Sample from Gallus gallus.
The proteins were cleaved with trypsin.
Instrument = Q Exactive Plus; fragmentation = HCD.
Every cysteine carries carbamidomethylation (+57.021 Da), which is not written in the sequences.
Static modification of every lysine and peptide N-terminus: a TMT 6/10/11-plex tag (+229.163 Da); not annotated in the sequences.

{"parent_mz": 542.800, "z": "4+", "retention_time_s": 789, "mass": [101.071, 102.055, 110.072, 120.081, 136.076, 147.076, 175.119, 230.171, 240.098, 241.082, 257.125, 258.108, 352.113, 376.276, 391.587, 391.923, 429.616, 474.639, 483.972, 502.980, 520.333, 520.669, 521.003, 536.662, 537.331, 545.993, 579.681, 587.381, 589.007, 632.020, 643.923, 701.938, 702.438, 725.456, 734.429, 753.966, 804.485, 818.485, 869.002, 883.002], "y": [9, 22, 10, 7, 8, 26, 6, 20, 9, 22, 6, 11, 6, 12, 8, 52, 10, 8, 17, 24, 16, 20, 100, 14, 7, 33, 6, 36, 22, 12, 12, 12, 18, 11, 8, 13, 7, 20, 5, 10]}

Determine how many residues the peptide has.
12 residues in total.

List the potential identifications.
KKNDIYGEEEQQ (firm)

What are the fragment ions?
101.071 Q immonium, 102.055 E immonium, 136.076 Y immonium, 147.076 y1, 230.171 whole tag, 257.125 y2-H2O, 258.108 y2-NH3, 391.923 b4 3+, 429.616 b5 3+, 483.972 b6 3+, 502.980 b7 3+, 545.993 b8 3+, 587.381 b4 2+, 589.007 b9 3+, 632.020 b10 3+, 643.923 b5 2+, 725.456 b6 2+, 753.966 b7 2+, 818.485 b8 2+, 883.002 b9 2+

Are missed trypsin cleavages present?
Missed after K1 and K2; count 2.

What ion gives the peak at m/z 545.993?
m/z 545.993: b8 3+, the first 8 residues (KKNDIYGE), charge 3+.

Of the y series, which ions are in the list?
y1.